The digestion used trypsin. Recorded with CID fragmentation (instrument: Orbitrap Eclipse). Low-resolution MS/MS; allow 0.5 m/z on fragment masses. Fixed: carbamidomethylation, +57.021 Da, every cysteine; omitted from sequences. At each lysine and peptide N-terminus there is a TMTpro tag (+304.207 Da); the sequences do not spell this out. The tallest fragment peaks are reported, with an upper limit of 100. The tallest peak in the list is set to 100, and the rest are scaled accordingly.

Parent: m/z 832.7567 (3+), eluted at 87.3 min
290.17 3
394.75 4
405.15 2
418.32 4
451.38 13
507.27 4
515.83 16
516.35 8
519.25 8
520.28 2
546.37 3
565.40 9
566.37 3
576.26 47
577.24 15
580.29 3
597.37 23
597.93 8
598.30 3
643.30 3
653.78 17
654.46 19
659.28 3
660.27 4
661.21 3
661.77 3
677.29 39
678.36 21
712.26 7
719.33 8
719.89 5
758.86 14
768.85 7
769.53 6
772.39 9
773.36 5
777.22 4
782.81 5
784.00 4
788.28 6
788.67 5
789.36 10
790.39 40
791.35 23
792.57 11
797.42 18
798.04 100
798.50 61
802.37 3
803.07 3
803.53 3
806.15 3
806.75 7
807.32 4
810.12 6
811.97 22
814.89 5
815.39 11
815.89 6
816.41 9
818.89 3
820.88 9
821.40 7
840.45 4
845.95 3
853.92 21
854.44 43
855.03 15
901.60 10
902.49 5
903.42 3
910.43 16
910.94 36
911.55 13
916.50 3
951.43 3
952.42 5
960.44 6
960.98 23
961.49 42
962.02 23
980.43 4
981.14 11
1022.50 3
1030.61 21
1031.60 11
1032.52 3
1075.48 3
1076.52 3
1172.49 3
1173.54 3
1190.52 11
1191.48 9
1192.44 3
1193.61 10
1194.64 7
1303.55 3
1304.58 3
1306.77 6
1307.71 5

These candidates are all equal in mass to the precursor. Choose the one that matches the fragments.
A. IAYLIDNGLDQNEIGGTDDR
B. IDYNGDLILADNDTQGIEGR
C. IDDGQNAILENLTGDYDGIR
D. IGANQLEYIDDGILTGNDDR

Option D, IGANQLEYIDDGILTGNDDR.

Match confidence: 99%
Peaks accounted for: 290.17 is y(2); 405.15 is y(3); 519.25 is y(4); 576.26 is y(5); 677.29 is y(6); 790.39 is y(7); 960.44 is y(9); 1075.48 is y(10); 1190.52 is y(11); 1303.55 is y(12); 798.50 is y(14)²⁺; 418.32 is b(1); 546.37 is b(3); 901.60 is b(6); 451.38 is b(6)²⁺; 1030.61 is b(7); 515.83 is b(7)²⁺; 1193.61 is b(8); 597.37 is b(8)²⁺; 1306.77 is b(9); 797.42 is b(12)²⁺; 854.44 is b(13)²⁺; 910.94 is b(14)²⁺; 961.49 is b(15)²⁺; 659.28 is y(6)-H2O; 772.39 is y(7)-H2O; 520.28 is y(4) M+1; 577.24 is y(5) M+1; 678.36 is y(6) M+1; 791.35 is y(7) M+1; 902.49 is b(6) M+1; 1031.60 is b(7) M+1; 1191.48 is y(11) M+1; 1194.64 is b(8) M+1; 1304.58 is y(12) M+1; 1307.71 is b(9) M+1